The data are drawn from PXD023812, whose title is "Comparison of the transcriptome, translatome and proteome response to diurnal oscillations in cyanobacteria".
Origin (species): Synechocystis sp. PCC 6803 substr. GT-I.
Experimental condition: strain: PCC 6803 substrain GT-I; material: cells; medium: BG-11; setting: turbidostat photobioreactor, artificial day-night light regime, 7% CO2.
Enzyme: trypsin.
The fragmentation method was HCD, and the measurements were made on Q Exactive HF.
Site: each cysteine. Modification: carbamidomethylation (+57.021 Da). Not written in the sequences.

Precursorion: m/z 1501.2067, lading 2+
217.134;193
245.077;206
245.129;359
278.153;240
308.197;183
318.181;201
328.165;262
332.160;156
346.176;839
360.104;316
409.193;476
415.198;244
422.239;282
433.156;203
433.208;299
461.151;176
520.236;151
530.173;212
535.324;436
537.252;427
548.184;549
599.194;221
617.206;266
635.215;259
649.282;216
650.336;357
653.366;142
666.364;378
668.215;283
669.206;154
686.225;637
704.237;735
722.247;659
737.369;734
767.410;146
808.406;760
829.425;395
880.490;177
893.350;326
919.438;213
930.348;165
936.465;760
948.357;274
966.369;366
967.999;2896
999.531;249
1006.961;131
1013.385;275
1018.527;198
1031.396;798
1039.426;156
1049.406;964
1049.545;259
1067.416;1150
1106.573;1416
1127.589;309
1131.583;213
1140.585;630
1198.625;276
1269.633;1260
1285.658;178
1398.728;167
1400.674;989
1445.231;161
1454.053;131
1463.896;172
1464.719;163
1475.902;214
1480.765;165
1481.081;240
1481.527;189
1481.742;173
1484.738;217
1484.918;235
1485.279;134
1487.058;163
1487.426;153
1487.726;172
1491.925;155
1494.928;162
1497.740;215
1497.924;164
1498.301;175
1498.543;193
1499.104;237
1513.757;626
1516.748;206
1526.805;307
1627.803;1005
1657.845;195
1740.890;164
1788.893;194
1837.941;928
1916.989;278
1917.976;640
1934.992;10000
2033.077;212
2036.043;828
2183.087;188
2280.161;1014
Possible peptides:
1) STDEDSSPFTPPINLMYGLQASLQMMK [99%]
PTMs: none
Bond coverage: 21 of 26
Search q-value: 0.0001
Source protein: Soluble hydrogenase 42 kD subunit (sll1559, P74281)
Protein positions: 233-259
Organism: Synechocystis sp.
Measured neutral mass: 3000.399 Da
Order not fixed by the main ion series: S1-E4, P8-F9, M26-K27
Fragment assignments: 217.13 -> internal-PF-CO, 245.08 -> internal-DE, 245.13 -> internal-PF, 278.15 -> y(2), 308.20 -> internal-PPI, 328.17 -> internal-PFT-H2O, 332.16 -> internal-SPF, 346.18 -> internal-PFT, 360.10 -> internal-DED, 409.19 -> y(3), 422.24 -> internal-PPIN, 433.16 -> b(4), 433.21 -> internal-SPFT, 461.15 -> internal-TDED, 530.17 -> b(5)-H2O, 535.32 -> internal-PPINL, 537.25 -> y(4), 548.18 -> b(5), 617.21 -> b(6)-H2O, 635.22 -> b(6), 650.34 -> y(5), 653.37 -> internal-PFTPPI, 666.36 -> internal-PPINLM, 704.24 -> b(7)-H2O, 722.25 -> b(7), 737.37 -> y(6), 808.41 -> y(7), 919.44 -> y(8)-NH3, 936.47 -> y(8), 948.36 -> b(9)-H2O, 966.37 -> b(9), 968.00 -> y(17) 2+, 1018.53 -> y(18) 2+, 1039.43 -> a(10), 1049.41 -> b(10)-H2O, 1049.55 -> y(9), 1067.42 -> b(10), 1106.57 -> y(10), 1131.58 -> y(20)-H2O 2+, 1140.59 -> y(20) 2+, 1269.63 -> y(11), 1400.67 -> y(12), 1513.76 -> y(13), 1627.80 -> y(14), 1740.89 -> y(15), 1837.94 -> y(16), 1916.99 -> y(17)-H2O, 1917.98 -> y(17)-NH3, 1934.99 -> y(17), 2036.04 -> y(18), 2280.16 -> y(20)